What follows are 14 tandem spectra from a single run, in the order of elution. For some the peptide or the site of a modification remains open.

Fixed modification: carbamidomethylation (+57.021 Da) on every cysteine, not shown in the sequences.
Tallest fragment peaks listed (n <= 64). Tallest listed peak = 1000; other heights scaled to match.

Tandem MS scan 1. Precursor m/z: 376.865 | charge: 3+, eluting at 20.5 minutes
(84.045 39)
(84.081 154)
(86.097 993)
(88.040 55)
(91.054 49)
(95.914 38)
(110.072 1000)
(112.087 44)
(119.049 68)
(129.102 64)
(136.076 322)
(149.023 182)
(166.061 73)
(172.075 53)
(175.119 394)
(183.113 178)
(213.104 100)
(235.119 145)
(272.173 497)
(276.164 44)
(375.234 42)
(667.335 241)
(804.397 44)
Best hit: LNPHYEVTR
Reliability: 99%
Chemical formula: C50H77N15O15; Bonds covered: 5 of 8; Order not shown by the fragments: L1-P3, Y5-E6
Marked peaks: imm(E-H2O) at 84.045, imm(L/I) at 86.097, imm(H) at 110.072, imm(R-NH3) at 112.087, imm(Y) at 136.076, y1 at 175.119, int(PH) at 235.119, y2 at 276.164, y3 at 375.234, y5 at 667.335, y6 at 804.397

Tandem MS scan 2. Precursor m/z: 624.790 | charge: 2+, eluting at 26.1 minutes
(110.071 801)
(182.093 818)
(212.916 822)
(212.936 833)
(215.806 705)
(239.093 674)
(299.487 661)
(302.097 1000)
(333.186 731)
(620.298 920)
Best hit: ADDVEVTADGTR
Reliability: 90%
Chemical formula: C49H81N15O23; Bonds covered: 3 of 11; Order not shown by the fragments: A1-D3, V4-V6, T7-D9, G10-R12
Marked peaks: b3 at 302.097, y3 at 333.186, y6 at 620.298

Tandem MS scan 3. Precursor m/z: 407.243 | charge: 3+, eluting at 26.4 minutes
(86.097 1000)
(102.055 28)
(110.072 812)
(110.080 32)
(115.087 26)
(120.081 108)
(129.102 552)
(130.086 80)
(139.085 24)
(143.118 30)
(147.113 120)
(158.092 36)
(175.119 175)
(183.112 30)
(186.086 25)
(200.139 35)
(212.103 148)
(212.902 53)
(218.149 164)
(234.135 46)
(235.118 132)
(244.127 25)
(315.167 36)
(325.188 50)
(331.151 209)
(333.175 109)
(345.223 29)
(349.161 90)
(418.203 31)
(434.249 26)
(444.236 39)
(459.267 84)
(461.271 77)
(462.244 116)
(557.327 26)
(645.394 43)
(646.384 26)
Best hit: HPNILAIKDAK
Reliability: 99%
Chemical formula: C55H94N16O15; Bonds covered: 8 of 10; Order not shown by the fragments: H1-P2, A6-I7
Marked peaks: imm(L/I) at 86.097, imm(H) at 110.072, y1-H2O at 129.102, y1-NH3 at 130.086, y1 at 147.113, y2-H2O at 200.139, int(PN) at 212.103, y2 at 218.149, b2 at 235.118, int(KD) at 244.127, y3-H2O at 315.167, int(PNI) at 325.188, b3-H2O at 331.151, y3 at 333.175, b3 at 349.161, a4 at 434.249, b4-H2O at 444.236, y4 at 461.271, b4 at 462.244, y6 at 645.394

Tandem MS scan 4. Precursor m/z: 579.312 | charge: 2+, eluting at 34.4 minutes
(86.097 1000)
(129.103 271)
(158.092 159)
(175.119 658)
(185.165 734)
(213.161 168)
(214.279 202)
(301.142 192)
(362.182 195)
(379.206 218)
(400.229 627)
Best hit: LVTEESVPGAR
Reliability: 90%
Chemical formula: C49H84N14O18; Bonds covered: 3 of 10; Order not shown by the fragments: L1-V2, T3-V7, P8-A10
Marked peaks: imm(L/I) at 86.097, y1-NH3 at 158.092, y1 at 175.119, a2 at 185.165, b2 at 213.161, y4 at 400.229

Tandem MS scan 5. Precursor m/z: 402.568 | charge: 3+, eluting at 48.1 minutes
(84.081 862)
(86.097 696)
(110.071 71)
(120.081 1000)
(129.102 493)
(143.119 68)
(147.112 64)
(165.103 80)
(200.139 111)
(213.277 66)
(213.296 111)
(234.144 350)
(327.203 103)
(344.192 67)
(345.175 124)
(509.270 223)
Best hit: AKAVLDVFQSK
Reliability: 90%
Chemical formula: C55H92N14O16; Bonds covered: 4 of 10; Order not shown by the fragments: A1-K2, A3-V7, F8-Q9
Marked peaks: imm(K-NH3) at 84.081, imm(L/I) at 86.097, imm(F) at 120.081, y1-H2O at 129.102, y1 at 147.112, b2 at 200.139, y2 at 234.144, y3-H2O at 344.192, y3-NH3 at 345.175, y4 at 509.270

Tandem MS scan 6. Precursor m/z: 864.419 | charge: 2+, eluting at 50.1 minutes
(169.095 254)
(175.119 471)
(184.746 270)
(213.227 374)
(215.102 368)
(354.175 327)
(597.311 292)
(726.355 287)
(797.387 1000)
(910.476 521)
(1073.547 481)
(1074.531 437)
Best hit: VDSPAGQYLAEHGVER
Reliability: 90%
Chemical formula: C74H114N22O26; Bonds covered: 7 of 15; Order not shown by the fragments: V1-D2, S3-Q7, H12-E15
Marked peaks: y1 at 175.119, b2 at 215.102, int(PAGQ) at 354.175, y5 at 597.311, y6 at 726.355, y7 at 797.387, y8 at 910.476, y9 at 1073.547

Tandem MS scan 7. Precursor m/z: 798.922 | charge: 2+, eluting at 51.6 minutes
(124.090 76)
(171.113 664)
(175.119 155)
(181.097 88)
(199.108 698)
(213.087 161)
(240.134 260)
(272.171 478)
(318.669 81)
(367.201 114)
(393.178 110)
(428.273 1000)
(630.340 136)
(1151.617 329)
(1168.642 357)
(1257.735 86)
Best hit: [Acetyl]-STPTPAASVISDRPR
Reliability: 90%
Chemical formula: C67H113N21O24; Bonds covered: 4 of 14; Order not shown by the fragments: S1-T4, P5-D12
Marked peaks: int(TP-CO) at 171.113, y1 at 175.119, int(TP-H2O) at 181.097, int(TP) at 199.108, b2-H2O at 213.087, int(PAA) at 240.134, y2 at 272.171, y3 at 428.273, y11-NH3 at 1151.617, y11 at 1168.642

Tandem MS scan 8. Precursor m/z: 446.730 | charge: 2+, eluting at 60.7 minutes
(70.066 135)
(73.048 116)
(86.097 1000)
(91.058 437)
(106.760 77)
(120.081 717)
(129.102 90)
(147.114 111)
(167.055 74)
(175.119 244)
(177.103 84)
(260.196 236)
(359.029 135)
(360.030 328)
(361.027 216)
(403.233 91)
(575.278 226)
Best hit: LGFGDLDR
Reliability: 90%
Chemical formula: C39H61N11O13; Bonds covered: 3 of 7; Order not shown by the fragments: L1-F3, G4-D5, L6-D7
Marked peaks: imm(L/I) at 86.097, imm(F) at 120.081, y1 at 175.119, y3 at 403.233, y5 at 575.278

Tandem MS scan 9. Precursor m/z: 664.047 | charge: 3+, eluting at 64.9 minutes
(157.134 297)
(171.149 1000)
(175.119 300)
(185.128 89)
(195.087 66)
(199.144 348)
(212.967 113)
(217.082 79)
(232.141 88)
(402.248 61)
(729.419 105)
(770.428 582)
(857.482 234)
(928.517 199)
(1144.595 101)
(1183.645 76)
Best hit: VVLTVTGHGLKDPQWALR
Reliability: 60%
Next best: anything else - 40%
Marked peaks: a2 at 171.149, y1 at 175.119, int(GH) at 195.087, b2 at 199.144, y6 at 770.428, y10 at 1183.645
Probable co-eluting peptide: ALTDAGADVIAVGR [z=2] - b2 at 185.128, y2 at 232.141, y4 at 402.248, y9 at 857.482, y10 at 928.517, y12 at 1144.595

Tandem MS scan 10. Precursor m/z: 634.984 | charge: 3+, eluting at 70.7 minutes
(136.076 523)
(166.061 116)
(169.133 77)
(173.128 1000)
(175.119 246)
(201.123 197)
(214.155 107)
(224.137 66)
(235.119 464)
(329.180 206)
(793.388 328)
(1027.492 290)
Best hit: SIQLYGVDPHTMSEAVR
Reliability: 90%
Chemical formula: C82H131N23O27S; Bonds covered: 5 of 16; Order not shown by the fragments: S1-I2, L4-D8, P9-H10, T11-V16
Marked peaks: imm(Y) at 136.076, a2 at 173.128, y1 at 175.119, b2 at 201.123, int(PH) at 235.119, b3 at 329.180, y7 at 793.388, y9 at 1027.492

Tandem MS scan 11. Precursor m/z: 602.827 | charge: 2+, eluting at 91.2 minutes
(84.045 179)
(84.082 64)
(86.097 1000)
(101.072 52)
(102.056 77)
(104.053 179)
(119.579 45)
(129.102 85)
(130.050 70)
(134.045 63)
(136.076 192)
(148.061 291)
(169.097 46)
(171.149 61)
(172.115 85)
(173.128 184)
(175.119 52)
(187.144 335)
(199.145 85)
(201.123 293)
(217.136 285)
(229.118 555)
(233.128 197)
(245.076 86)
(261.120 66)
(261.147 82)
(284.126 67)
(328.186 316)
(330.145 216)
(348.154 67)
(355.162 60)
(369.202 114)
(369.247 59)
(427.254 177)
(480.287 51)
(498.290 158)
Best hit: VEVVVAPYSLE
Reliability: 99%
Chemical formula: C56H89N11O18; Bonds covered: 5 of 10; Order not shown by the fragments: V1-E2, V5-S9
Marked peaks: imm(E-H2O) at 84.045, imm(L/I) at 86.097, imm(E) at 102.056, y1-H2O at 130.050, imm(Y) at 136.076, y1 at 148.061, int(AP) at 169.097, int(VV-CO) at 171.149, int(VV) at 199.145, a2 at 201.123, b2 at 229.118, y2 at 261.147, b3 at 328.186, int(PYS-H2O) at 330.145, int(PYS) at 348.154, int(VVVA) at 369.247, b4 at 427.254

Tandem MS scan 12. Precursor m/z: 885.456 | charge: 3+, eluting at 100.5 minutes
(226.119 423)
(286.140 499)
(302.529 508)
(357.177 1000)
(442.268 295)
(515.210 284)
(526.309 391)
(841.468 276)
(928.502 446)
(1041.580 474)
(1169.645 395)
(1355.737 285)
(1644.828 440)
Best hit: ALDGIVTDPQSSDSVQLSALMHLTR
Reliability: 90%
Chemical formula: C112H188N32O40S; Bonds covered: 8 of 24; Order not shown by the fragments: A1-G4, I5-Q10, S11-D13, S14-V15, A19-M21, H22-R25
Marked peaks: int(PQ) at 226.119, int(LDG) at 286.140, b4 at 357.177, int(PQSSD) at 515.210, y4 at 526.309, y7 at 841.468, y8 at 928.502, y9 at 1041.580, y10 at 1169.645, y12 at 1355.737, y15 at 1644.828

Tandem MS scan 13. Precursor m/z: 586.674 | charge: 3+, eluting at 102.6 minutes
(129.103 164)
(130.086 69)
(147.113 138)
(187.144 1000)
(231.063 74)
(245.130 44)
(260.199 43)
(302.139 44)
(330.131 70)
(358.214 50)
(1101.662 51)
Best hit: TLDDVLGGEKLPFLLK
Reliability: 90%
Chemical formula: C82H136N18O24; Bonds covered: 4 of 15; Order not shown by the fragments: T1-L6, G7-F13
Marked peaks: y1-H2O at 129.103, y1-NH3 at 130.086, y1 at 147.113, y3²⁺ at 187.144, int(DD) at 231.063, int(PF) at 245.130, y2 at 260.199, int(DDV) at 330.131, int(LPF) at 358.214, y10 at 1101.662

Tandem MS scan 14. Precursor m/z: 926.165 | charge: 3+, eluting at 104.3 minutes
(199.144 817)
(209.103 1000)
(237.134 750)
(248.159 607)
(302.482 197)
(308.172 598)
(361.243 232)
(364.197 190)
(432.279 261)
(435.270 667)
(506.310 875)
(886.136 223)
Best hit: VVVHAPADESRDAVDAITAVASAVALTK
Reliability: 60%
Next best: anything else - 40%
Marked peaks: b2 at 199.144, int(HA) at 209.103, int(VH) at 237.134, y2 at 248.159, int(VHA) at 308.172, y3 at 361.243, y4 at 432.279, b4 at 435.270, b5 at 506.310

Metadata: Species of origin: Microbacterium sp. LEw-1055. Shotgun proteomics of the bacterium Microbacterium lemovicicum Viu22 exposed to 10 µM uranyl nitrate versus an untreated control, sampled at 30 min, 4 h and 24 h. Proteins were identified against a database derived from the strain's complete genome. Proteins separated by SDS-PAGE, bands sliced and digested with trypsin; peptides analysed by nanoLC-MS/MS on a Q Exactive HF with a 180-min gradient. Recorded for this sample: strain: Viu22. Digestion protease: trypsin. Acquisition was done on Q Exactive HF.